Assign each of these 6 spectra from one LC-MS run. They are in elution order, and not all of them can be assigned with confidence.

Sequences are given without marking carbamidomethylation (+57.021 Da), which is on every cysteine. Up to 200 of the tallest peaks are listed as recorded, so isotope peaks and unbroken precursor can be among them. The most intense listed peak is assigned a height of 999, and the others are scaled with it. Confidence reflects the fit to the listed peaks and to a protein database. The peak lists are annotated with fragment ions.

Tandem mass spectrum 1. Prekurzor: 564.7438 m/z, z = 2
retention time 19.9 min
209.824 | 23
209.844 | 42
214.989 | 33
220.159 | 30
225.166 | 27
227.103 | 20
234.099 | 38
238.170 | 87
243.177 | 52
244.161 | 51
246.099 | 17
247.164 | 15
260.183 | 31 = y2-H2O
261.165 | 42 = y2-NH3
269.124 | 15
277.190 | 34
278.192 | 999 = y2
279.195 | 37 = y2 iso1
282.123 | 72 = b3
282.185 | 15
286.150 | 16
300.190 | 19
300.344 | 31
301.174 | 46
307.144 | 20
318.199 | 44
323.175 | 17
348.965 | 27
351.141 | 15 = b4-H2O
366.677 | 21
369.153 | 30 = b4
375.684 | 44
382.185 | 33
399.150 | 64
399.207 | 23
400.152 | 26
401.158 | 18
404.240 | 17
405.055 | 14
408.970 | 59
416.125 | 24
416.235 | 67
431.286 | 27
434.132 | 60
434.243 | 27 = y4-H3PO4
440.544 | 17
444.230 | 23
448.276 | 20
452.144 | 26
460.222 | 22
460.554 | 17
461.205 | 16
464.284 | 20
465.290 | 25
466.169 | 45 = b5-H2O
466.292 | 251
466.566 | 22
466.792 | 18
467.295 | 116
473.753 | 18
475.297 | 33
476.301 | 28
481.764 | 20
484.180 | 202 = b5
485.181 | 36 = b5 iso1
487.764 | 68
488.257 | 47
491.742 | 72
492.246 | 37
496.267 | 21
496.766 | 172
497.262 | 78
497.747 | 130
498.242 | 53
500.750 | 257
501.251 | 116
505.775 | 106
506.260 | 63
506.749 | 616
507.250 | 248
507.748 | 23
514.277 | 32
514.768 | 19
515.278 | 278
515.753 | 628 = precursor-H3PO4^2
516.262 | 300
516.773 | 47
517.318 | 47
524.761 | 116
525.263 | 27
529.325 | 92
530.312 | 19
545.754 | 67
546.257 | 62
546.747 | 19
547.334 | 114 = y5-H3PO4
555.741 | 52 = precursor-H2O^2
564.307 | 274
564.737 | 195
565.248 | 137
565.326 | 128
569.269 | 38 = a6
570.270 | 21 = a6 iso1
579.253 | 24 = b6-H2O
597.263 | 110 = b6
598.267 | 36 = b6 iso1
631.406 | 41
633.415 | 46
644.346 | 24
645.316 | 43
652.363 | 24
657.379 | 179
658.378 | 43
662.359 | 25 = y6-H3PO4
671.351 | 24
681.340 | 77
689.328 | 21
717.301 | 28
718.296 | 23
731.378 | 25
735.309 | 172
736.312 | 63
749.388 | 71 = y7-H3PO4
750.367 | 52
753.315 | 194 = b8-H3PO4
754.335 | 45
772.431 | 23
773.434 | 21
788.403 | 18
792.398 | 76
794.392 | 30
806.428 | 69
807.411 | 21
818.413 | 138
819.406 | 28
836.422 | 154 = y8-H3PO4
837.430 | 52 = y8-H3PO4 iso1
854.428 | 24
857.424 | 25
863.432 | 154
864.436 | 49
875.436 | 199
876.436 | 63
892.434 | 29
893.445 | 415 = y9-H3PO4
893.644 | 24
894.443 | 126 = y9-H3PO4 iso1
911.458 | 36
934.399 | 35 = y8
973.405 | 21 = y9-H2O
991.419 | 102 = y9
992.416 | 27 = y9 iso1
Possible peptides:
1) HGSSDISS[+79.9663]PR[+6.0201] (0.95)

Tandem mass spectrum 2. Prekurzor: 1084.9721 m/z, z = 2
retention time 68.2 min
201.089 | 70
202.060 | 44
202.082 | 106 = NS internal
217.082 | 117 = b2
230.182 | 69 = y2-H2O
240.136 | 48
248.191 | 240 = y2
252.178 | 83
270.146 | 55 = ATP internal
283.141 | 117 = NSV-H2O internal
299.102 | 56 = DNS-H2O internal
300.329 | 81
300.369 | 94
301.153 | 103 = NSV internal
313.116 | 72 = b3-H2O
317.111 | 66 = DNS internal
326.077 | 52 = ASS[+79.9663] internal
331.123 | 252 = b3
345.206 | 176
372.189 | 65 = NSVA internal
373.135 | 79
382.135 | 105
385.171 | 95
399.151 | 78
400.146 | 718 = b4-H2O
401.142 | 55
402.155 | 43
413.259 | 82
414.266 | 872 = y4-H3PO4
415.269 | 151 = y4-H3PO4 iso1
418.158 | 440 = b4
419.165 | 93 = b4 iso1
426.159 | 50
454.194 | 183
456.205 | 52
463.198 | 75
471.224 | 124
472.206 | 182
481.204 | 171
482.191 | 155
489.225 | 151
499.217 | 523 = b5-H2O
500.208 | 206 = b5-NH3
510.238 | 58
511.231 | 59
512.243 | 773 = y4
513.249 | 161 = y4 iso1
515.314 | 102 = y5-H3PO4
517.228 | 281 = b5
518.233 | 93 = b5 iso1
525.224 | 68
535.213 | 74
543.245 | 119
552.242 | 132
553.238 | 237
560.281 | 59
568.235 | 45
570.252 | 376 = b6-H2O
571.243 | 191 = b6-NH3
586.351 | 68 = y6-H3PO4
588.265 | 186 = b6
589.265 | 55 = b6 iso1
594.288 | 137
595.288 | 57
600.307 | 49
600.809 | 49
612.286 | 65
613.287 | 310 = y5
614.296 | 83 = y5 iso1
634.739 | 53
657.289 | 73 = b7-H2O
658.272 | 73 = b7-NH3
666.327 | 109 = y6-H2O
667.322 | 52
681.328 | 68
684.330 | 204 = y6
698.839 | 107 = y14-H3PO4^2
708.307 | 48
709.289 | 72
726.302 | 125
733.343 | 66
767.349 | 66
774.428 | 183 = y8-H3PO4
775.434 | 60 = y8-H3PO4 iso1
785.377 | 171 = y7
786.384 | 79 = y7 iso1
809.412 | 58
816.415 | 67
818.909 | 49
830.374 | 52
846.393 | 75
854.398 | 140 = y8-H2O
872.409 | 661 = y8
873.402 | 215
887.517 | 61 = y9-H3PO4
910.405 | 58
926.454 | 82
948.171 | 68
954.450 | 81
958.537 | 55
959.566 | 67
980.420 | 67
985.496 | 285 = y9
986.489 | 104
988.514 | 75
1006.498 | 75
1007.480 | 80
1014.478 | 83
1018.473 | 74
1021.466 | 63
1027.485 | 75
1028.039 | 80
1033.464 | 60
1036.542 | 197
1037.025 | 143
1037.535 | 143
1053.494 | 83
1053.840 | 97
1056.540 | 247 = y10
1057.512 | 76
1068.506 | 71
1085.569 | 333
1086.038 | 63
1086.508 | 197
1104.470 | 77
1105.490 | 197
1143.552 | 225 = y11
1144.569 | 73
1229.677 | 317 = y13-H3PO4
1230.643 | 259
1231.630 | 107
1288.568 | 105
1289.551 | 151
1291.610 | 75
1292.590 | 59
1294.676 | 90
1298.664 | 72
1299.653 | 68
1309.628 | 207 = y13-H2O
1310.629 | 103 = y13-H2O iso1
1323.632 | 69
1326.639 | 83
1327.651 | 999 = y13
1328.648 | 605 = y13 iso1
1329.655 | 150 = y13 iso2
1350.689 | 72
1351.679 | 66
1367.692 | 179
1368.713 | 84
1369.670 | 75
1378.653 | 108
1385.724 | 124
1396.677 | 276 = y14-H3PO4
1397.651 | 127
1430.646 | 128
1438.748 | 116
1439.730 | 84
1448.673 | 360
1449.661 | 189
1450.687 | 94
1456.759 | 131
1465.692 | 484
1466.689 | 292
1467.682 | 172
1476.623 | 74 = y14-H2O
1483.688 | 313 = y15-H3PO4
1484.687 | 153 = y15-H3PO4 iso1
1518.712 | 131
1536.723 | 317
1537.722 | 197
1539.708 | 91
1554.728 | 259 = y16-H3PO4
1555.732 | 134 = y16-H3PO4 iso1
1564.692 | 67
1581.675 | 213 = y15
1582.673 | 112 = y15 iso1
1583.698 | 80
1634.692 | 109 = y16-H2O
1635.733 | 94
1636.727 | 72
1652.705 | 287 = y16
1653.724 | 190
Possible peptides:
1) TDNSVASS[+79.9663]PSSAISTATPS[+79.9663]PK[+4.0251] (0.99)

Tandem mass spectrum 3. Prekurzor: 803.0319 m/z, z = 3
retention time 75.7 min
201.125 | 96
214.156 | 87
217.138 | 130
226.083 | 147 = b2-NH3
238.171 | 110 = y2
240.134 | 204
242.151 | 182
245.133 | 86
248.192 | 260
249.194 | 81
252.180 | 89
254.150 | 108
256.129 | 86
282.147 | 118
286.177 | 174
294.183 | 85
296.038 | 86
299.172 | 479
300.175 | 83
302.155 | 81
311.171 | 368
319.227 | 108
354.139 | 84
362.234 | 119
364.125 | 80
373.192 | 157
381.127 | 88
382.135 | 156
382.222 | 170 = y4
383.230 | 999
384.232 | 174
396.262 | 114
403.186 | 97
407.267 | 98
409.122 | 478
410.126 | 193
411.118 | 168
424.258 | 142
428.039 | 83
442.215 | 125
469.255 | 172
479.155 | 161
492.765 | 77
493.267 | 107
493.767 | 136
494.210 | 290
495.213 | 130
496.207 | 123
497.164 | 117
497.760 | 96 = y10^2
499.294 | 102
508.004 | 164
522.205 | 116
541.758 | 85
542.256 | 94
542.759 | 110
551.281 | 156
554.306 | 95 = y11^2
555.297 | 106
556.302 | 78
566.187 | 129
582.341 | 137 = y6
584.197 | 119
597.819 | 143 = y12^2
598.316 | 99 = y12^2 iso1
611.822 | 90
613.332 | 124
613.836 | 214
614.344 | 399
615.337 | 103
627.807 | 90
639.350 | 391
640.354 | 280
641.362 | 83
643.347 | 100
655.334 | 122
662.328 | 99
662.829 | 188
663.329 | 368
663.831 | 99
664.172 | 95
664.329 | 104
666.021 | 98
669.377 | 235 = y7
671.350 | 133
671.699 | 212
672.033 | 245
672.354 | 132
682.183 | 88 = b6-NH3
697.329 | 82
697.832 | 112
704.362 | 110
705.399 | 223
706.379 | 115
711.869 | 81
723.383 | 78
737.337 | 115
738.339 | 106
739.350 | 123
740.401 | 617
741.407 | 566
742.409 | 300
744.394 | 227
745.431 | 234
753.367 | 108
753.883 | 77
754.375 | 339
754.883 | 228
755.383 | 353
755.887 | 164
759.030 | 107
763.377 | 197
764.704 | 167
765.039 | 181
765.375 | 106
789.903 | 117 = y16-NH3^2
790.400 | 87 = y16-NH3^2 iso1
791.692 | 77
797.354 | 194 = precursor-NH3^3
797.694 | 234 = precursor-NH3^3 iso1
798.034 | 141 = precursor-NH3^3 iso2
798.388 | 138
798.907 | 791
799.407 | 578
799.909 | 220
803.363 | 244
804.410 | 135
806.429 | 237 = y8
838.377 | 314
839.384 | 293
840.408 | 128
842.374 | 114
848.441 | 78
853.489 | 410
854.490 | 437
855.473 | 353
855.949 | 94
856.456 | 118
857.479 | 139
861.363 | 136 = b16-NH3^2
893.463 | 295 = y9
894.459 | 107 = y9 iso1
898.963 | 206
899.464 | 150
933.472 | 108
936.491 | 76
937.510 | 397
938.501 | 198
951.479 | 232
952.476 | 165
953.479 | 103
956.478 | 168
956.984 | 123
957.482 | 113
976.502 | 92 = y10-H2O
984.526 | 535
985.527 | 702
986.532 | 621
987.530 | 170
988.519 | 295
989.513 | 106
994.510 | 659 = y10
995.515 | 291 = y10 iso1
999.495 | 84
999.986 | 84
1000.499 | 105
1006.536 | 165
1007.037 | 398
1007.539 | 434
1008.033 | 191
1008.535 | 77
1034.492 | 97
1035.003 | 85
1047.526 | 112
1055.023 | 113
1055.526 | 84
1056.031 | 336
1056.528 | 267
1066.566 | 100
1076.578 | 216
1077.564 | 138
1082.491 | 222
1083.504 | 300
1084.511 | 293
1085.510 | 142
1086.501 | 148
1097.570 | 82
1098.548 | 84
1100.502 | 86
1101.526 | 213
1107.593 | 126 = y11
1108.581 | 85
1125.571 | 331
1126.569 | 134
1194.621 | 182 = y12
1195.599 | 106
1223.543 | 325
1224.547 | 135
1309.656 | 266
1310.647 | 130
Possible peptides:
1) QNSSDS[+79.9663]ISSLNSITSHSSIGSSK[+4.0251] (0.25)
2) QNS[+79.9663]SDSISSLNSITSHSSIGSSK[+4.0251] (0.20)
3) QNSS[+79.9663]DSISSLNSITSHSSIGSSK[+4.0251] (0.20)
4) QNSSDSISS[+79.9663]LNSITSHSSIGSSK[+4.0251] (0.10)
5) none of these (0.25)

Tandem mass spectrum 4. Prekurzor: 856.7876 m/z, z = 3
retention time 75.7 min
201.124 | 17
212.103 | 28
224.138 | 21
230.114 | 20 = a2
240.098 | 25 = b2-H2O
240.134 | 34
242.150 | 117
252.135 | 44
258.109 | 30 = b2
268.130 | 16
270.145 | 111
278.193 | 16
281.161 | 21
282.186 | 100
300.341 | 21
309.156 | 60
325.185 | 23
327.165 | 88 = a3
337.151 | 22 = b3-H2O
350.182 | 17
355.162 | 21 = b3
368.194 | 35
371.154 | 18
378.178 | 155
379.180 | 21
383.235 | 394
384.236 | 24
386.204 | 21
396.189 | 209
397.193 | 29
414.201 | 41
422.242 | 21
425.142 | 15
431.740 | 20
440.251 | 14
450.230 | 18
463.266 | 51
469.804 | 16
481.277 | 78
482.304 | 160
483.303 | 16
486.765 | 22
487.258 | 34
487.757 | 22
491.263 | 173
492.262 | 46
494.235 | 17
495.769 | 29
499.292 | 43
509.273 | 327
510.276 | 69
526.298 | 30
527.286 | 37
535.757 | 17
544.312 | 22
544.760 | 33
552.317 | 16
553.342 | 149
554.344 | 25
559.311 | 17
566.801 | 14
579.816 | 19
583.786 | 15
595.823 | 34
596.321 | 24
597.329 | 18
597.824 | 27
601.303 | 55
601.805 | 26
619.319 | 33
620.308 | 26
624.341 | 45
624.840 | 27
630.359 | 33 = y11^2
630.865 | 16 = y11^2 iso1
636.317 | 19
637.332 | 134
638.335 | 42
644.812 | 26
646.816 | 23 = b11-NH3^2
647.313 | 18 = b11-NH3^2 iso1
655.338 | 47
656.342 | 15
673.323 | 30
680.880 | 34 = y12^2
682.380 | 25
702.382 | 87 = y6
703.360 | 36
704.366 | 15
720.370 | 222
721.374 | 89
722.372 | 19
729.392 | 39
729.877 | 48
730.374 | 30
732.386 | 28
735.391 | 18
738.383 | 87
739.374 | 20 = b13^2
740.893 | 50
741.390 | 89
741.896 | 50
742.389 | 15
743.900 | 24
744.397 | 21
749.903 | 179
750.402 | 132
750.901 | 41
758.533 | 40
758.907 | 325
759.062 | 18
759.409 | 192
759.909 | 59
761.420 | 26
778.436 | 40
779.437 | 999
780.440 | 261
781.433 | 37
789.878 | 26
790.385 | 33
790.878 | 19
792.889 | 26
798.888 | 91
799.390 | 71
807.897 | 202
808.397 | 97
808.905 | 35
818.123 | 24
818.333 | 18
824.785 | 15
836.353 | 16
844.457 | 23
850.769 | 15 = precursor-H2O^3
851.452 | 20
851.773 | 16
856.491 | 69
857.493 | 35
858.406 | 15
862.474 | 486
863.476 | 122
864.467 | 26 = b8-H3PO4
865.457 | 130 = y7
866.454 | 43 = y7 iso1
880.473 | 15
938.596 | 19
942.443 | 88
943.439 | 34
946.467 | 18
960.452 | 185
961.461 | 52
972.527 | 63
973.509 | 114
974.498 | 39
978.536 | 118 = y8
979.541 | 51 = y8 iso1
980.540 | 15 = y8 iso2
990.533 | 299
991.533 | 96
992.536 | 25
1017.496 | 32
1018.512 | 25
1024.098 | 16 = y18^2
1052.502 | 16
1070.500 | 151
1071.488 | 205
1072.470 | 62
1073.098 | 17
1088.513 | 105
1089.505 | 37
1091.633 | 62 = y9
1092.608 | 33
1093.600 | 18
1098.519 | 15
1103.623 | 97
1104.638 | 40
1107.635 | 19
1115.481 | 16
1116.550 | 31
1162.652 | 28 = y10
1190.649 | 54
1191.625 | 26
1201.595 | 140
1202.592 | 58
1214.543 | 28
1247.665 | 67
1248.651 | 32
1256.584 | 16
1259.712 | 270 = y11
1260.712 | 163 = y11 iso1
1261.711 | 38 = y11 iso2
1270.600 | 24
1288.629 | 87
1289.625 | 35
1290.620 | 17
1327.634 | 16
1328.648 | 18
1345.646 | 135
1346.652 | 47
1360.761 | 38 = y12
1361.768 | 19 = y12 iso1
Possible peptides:
1) QEPS[+79.9663]PK[+4.0251]PNNK[+4.0251]TPAILYTYSGLR[+6.0201] (0.85)
2) none of these (0.15)

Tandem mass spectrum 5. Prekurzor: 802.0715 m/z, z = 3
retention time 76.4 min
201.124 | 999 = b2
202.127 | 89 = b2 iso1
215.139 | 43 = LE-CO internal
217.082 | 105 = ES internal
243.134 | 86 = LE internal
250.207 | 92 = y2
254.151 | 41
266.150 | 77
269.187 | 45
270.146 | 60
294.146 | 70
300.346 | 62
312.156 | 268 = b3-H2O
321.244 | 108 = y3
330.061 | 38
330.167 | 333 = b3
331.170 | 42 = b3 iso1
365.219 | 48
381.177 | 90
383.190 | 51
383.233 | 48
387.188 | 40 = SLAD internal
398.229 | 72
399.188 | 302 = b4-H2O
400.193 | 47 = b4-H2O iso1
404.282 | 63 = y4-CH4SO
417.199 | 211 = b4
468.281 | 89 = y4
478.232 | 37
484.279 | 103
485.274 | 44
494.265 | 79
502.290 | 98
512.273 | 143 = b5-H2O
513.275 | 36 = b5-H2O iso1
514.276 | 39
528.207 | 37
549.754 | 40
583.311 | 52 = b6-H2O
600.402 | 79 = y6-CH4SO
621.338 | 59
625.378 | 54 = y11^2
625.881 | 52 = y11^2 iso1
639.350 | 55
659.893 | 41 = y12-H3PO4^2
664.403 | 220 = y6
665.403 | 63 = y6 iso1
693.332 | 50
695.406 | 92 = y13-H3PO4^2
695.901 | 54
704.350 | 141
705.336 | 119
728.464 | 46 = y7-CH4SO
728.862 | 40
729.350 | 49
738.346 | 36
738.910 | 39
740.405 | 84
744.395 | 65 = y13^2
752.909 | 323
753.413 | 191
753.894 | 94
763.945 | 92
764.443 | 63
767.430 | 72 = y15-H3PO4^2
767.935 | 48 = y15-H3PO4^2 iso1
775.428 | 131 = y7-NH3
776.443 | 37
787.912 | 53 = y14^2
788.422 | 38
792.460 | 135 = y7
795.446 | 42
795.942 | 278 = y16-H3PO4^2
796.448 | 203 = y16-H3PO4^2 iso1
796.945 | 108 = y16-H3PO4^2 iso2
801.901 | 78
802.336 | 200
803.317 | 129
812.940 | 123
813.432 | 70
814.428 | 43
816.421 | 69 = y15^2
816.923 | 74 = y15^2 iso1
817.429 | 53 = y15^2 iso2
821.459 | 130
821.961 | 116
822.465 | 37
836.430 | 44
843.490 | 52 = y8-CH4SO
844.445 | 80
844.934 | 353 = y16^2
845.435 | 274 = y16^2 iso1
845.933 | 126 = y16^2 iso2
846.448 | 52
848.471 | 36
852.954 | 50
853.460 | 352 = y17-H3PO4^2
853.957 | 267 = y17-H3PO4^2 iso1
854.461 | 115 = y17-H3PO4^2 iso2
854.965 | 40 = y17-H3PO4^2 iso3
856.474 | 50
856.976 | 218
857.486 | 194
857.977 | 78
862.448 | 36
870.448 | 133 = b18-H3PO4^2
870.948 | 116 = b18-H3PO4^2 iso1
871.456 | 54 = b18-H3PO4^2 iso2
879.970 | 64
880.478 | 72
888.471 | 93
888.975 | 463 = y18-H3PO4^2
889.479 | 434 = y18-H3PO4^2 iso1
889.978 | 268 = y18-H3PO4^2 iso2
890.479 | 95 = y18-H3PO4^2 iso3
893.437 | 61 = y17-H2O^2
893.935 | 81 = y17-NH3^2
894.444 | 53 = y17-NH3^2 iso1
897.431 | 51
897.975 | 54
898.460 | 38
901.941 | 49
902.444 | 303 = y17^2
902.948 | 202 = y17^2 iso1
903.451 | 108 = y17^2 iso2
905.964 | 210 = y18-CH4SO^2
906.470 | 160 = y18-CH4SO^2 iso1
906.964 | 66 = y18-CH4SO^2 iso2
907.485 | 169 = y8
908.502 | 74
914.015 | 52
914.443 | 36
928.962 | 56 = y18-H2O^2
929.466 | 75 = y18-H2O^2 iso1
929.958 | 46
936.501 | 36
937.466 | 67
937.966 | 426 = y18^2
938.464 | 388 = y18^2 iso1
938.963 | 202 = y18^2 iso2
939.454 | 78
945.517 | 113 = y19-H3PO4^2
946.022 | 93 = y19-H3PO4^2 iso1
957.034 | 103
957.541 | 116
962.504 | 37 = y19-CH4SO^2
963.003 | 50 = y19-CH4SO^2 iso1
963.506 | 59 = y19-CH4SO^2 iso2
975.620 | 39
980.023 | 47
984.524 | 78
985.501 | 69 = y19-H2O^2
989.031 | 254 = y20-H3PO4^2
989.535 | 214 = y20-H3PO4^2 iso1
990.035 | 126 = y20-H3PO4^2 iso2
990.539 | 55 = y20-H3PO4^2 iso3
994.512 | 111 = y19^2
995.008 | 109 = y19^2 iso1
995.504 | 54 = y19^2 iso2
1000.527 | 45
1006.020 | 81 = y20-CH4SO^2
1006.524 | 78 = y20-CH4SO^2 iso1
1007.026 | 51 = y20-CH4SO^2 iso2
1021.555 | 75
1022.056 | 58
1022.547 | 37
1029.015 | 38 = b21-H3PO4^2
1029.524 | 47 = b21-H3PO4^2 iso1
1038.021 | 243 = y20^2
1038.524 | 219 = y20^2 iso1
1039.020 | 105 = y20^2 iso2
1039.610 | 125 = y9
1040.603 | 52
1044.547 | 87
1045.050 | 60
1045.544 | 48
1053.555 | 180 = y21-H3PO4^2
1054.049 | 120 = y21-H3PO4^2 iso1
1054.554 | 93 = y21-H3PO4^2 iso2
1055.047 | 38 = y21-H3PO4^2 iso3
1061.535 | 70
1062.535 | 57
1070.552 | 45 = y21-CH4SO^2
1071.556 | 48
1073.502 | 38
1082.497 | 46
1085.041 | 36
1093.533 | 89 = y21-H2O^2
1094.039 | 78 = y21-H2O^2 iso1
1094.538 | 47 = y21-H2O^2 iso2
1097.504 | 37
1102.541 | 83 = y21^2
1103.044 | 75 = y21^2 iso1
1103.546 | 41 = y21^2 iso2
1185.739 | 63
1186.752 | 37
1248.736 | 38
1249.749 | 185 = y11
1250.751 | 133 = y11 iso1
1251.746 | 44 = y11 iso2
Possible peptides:
1) SLESLADGGSAS[+79.9663]PIK[+4.0251]DQPVM[+15.9949]AVK[+4.0251] (0.98)

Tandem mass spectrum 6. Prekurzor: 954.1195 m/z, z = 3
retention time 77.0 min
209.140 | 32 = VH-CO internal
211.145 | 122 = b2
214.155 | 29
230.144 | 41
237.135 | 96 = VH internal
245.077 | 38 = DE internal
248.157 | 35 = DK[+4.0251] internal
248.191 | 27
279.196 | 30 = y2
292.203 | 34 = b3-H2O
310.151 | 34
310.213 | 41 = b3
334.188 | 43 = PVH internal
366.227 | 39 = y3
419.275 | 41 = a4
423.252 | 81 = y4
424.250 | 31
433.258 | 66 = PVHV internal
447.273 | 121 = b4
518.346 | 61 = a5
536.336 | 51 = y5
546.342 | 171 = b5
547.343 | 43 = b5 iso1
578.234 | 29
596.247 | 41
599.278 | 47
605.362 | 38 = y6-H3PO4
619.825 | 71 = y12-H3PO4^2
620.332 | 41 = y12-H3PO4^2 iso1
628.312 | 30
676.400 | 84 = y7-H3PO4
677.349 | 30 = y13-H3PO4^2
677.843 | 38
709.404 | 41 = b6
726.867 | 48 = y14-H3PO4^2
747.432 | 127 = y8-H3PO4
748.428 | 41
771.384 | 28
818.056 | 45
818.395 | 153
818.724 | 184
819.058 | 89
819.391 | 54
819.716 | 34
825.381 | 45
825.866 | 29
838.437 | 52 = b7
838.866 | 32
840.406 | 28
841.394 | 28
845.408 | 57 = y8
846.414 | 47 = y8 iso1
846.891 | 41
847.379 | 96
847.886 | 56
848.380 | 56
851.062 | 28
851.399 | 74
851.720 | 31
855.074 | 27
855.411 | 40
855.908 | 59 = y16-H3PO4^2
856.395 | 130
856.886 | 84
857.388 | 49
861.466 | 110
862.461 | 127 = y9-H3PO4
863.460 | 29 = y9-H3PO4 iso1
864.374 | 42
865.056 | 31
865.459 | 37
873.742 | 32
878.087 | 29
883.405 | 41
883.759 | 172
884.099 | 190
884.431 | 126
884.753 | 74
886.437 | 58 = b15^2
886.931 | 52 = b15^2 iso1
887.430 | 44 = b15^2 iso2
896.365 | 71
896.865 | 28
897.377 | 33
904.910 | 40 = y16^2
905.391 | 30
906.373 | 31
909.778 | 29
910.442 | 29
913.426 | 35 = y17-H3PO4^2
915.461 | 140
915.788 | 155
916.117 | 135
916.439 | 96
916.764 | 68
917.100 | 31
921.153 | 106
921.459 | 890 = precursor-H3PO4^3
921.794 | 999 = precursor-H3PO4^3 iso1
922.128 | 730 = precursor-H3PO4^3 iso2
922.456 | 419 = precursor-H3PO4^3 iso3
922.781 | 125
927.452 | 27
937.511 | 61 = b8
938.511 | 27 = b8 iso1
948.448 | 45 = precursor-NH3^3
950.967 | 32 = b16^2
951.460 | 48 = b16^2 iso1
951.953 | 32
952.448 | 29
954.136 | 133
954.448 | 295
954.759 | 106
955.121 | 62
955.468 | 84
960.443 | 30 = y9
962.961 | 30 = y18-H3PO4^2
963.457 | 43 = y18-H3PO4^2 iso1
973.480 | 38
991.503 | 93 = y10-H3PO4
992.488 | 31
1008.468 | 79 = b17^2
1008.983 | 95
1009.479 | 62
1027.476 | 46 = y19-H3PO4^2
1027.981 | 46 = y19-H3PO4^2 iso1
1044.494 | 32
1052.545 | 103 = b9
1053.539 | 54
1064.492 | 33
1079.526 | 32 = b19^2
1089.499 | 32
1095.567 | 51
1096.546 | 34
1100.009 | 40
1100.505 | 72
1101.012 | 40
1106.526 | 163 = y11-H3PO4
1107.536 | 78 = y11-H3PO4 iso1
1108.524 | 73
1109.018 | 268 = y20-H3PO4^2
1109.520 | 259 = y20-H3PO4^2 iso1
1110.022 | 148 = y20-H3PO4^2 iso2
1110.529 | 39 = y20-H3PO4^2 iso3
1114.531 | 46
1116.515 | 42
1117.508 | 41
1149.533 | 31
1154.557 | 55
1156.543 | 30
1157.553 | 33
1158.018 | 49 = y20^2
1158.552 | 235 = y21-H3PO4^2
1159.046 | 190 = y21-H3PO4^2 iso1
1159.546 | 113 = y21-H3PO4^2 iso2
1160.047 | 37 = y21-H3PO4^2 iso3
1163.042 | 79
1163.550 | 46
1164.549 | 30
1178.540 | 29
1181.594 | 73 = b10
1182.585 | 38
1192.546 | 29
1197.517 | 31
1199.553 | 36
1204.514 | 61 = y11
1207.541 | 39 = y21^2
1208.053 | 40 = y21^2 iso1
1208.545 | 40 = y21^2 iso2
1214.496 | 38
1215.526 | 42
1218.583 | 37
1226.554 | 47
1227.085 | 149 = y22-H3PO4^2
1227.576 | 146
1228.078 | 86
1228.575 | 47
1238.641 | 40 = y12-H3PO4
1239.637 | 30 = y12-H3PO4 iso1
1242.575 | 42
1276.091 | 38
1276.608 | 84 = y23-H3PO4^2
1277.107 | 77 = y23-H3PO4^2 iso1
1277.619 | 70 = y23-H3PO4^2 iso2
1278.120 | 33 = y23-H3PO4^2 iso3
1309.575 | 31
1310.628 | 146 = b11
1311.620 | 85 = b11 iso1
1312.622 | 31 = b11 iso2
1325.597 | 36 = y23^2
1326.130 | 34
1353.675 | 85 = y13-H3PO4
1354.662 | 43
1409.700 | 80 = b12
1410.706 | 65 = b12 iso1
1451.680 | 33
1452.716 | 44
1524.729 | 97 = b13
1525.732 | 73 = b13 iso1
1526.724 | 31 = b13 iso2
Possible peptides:
1) LPVHVYEVDEEVDK[+4.0251]DEDAAS[+79.9663]LGSQK[+4.0251] (0.99)

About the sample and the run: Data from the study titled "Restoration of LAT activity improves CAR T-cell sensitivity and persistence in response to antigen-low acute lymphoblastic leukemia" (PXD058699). This one is from Homo sapiens. Conditions of this sample: strain: Jurkat (CD22BBz CAR clone) co-incubated with NALM6; material: cells; time: 15 min co-incubation; extract: phosphopeptides (TiO2 and Fe-NTA enrichment); fraction: high pH fraction 11. Enzyme used for proteolysis: trypsin. Acquisition details: instrument Q Exactive HF-X, fragmentation HCD.